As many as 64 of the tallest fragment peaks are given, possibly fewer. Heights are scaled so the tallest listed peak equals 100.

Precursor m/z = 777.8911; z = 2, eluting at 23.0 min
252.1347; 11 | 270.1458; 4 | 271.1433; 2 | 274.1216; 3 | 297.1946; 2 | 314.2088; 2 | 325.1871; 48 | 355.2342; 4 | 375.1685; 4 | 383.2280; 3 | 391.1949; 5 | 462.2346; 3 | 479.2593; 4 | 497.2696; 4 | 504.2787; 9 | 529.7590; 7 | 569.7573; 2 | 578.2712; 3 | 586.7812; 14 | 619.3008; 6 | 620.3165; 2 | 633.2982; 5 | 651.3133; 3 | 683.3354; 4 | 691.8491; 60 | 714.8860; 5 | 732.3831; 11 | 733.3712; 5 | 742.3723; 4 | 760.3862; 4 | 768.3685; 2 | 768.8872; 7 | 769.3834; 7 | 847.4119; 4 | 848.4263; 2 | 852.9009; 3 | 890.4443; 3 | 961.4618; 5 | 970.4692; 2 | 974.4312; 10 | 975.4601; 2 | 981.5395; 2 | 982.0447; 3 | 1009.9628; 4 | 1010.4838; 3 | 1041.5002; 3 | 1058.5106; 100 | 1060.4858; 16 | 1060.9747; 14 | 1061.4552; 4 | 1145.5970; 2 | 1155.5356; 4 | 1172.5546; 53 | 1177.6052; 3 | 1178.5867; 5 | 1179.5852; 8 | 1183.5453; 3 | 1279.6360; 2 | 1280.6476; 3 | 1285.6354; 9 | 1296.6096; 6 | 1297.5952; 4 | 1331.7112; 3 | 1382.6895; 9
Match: ATPINPNDLDLTDR
Match confidence: 99%
Formula: C65H107N19O25
Precursor mass error: -0.6 ppm
Intensity explained: 74%
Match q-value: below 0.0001
From protein: Small ribosomal subunit protein uS5 (rpsE, Q1D758)
Order taken from the database: T12-R14
Ion assignments:
391.1949: y3
504.2787: y4
619.3008: y5
732.3831: y6
847.4119: y7
961.4618: y8
1058.5106: y9
529.7590: y9 2+
1172.5546: y10
586.7812: y10 2+
1285.6354: y11
1382.6895: y12
691.8491: y12 2+
742.3723: y13 2+
270.1458: b3
383.2280: b4
497.2696: b5
1155.5356: y10-NH3
578.2712: y10-NH3 2+
683.3354: y12-NH3 2+
733.3712: y13-H2O 2+
252.1347: b3-H2O
479.2593: b5-H2O
355.2342: a4
768.8872: precursor-H2O 2+
769.3834: precursor-NH3 2+
325.1871: internal PIN
651.3133: internal PINPND

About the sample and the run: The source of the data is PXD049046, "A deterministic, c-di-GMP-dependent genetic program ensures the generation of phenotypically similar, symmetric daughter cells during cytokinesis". The sample analysed here came from Myxococcus xanthus. Proteolytic enzyme: trypsin. Precursors were fragmented using HCD; instrument: Orbitrap Exploris 480.